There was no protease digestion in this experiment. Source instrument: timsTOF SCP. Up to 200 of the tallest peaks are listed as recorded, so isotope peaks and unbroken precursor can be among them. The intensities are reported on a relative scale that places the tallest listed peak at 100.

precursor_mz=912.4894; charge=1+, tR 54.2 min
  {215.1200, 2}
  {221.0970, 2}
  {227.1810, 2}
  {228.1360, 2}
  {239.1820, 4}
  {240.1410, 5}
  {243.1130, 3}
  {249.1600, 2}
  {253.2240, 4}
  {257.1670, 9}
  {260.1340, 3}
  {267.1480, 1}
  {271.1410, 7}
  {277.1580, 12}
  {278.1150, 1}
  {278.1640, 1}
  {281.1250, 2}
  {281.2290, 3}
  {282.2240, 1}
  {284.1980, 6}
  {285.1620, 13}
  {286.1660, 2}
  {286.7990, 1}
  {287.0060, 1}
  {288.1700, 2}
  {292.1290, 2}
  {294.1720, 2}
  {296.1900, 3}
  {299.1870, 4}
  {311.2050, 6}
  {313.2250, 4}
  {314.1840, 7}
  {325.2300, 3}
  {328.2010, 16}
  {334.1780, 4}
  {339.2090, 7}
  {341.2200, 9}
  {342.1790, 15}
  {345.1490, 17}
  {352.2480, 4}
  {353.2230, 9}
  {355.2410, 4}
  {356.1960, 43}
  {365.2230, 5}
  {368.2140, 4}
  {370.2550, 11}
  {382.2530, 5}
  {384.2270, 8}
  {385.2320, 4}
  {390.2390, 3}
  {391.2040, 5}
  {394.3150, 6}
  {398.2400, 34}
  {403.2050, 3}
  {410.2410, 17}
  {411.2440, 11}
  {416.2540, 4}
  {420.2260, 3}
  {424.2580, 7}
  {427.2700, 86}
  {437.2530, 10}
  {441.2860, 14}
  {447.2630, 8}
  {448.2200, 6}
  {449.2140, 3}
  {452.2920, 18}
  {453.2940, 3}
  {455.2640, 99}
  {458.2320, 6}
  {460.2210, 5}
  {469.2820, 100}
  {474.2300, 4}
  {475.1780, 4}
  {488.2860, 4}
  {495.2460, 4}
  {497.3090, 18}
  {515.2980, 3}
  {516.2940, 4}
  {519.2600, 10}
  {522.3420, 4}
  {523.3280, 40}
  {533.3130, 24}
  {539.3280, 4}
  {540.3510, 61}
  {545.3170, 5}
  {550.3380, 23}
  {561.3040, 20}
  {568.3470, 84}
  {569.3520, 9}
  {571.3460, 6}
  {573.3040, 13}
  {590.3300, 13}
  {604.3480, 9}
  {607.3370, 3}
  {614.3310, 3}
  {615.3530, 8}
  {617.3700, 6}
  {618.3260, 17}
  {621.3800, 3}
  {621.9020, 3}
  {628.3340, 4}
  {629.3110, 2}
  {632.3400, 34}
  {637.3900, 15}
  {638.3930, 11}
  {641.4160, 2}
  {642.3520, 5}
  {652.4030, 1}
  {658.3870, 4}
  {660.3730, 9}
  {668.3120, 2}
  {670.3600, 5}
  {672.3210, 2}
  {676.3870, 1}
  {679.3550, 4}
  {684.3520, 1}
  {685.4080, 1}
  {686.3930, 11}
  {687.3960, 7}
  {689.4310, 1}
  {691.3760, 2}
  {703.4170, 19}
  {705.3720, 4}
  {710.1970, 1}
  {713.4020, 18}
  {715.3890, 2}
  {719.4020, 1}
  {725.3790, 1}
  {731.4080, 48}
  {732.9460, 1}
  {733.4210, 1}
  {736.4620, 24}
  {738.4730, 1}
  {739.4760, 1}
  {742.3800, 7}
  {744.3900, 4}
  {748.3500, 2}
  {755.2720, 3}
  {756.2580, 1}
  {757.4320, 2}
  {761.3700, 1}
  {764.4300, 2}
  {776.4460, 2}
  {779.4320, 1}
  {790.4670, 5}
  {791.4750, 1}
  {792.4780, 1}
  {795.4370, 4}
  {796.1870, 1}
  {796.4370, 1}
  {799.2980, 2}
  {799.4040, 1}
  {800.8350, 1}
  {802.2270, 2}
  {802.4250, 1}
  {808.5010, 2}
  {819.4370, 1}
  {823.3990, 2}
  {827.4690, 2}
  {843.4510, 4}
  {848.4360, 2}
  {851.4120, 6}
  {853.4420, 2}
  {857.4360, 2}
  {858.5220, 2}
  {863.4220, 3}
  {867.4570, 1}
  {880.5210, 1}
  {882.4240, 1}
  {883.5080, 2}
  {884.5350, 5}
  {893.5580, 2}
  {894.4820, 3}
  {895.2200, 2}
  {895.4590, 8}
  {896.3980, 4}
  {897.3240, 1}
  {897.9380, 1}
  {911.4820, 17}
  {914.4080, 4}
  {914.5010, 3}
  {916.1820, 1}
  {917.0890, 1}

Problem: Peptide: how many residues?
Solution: 9 residues.

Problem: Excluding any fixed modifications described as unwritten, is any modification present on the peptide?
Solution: Nope.

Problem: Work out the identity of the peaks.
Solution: {"228.14": "b3", "257.17": "a4", "267.15": "b4-H2O", "271.14": "internal VGGG", "284.20": "internal GLL", "285.16": "b4", "286.17": "b4 isotope", "314.18": "a5", "341.22": "internal GGLL", "342.18": "b5", "345.15": "y2", "390.24": "internal LLY", "427.27": "a6", "437.25": "b6-H2O", "447.26": "internal GLLY", "455.26": "b6", "458.23": "y3", "540.35": "a7", "550.34": "b7-H2O", "568.35": "b7", "569.35": "b7 isotope", "628.33": "y5", "703.42": "a8", "713.40": "b8-H2O", "731.41": "b8", "742.38": "y7", "894.48": "prec-H2O", "895.46": "prec-NH3"}

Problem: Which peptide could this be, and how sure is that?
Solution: AVGGGLLYY 0.99